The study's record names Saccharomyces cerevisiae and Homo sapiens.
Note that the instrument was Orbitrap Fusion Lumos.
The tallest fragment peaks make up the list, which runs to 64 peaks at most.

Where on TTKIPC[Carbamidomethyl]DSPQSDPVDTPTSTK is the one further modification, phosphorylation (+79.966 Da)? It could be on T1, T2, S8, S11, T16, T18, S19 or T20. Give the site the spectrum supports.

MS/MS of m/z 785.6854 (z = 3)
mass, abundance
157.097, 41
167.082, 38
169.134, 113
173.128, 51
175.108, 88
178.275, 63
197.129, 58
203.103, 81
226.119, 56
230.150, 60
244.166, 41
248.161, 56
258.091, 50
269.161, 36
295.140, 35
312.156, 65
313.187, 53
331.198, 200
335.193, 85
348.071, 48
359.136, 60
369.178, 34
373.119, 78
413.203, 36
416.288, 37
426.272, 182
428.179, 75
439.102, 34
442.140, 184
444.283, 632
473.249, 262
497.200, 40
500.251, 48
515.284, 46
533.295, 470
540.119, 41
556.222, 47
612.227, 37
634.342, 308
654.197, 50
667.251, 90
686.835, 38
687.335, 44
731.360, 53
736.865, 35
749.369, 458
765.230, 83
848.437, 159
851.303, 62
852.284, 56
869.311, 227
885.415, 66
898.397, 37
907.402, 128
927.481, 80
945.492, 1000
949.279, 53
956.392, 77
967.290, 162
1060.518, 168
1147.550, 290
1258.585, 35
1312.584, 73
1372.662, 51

The ions y13++ at 686.835, y11 at 1147.550 and y13 at 1372.662 fit S8 and not S11. S8, not T2, is consistent with b2 at 203.103, b3 at 331.198 and b4 at 444.283. Checked against b2 at 203.103, b3 at 331.198 and b4 at 444.283: S8 fits, no fit for T1. The modification lies on S8, hence TTKIPC[Carbamidomethyl]DS[Phospho]PQSDPVDTPTSTK.

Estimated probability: 99%
Marked peaks: 157.097 = b3-H2O++ | 169.134 = internal PV-CO | 175.108 = a2 | 197.129 = internal PV | 203.103 = b2 | 226.119 = internal PQ | 230.150 = y2-H2O | 248.161 = y2 | 258.091 = internal PC[Carbamidomethyl] | 312.156 = internal DPV | 313.187 = b3-H2O | 331.198 = b3 | 335.193 = y3 | 373.119 = internal PC[Carbamidomethyl]D | 413.203 = internal PVDT | 416.288 = a4 | 426.272 = b4-H2O | 428.179 = internal PQSD | 444.283 = b4 | 473.249 = y9++ | 515.284 = y5-H2O | 533.295 = y5 | 540.119 = internal PC[Carbamidomethyl]DS[Phospho] | 634.342 = y6 | 686.835 = y13++ | 687.335 = y13++ 13C | 731.360 = y7-H2O | 749.369 = y7 | 765.230 = internal PC[Carbamidomethyl]DS[Phospho]PQ | 848.437 = y8 | 885.415 = b8-H3PO4 | 907.402 = y17-H3PO4++ | 927.481 = y9-H2O | 945.492 = y9 | 956.392 = y17++ | 1060.518 = y10 | 1147.550 = y11 | 1258.585 = y12-NH3 | 1312.584 = b12-H3PO4 | 1372.662 = y13